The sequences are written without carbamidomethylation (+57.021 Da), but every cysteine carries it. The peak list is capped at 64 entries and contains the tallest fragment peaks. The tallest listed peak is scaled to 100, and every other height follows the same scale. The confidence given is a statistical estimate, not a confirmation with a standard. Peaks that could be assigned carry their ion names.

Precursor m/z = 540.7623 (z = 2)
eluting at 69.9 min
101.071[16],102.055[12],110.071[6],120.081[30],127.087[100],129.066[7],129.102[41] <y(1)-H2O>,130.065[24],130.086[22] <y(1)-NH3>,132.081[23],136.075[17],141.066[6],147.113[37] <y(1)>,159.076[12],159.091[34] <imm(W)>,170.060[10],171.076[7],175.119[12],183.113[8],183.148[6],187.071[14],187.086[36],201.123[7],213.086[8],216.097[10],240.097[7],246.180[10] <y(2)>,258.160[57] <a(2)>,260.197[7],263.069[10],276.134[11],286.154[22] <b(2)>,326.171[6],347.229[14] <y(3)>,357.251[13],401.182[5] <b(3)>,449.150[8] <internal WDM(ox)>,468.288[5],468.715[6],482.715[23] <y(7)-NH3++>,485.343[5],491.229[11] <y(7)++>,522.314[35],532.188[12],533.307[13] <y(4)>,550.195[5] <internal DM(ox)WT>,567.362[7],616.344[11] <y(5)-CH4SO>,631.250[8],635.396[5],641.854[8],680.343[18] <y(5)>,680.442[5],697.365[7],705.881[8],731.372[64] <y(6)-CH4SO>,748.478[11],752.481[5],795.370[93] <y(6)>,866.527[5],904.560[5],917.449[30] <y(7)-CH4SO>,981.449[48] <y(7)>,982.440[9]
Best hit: VWDM(ox)WTVK
Confidence: secure
Formula: C51H73N11O13S
Calculated monoisotopic mass: 1079.5110 Da
Precursor mass error: -0.9 ppm
Share of listed intensity explained: 50%
Bond coverage: 7 of 7
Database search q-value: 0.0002
Measured neutral mass: 1079.510 Da
Residues the ladder does not order: none

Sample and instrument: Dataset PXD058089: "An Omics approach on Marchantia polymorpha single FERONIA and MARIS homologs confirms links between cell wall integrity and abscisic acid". The sample was sourced from Marchantia polymorpha. Conditions of this sample: run type: fraction series; material: thallus with rhizoids; pooled conditions: Tak-1, Tak-2, Mpfer-1, Mpmri-1; extract: strong cation exchange fractionation; fraction: SCX fraction 8. The sample was digested using trypsin. Measured on Q Exactive Plus (HCD).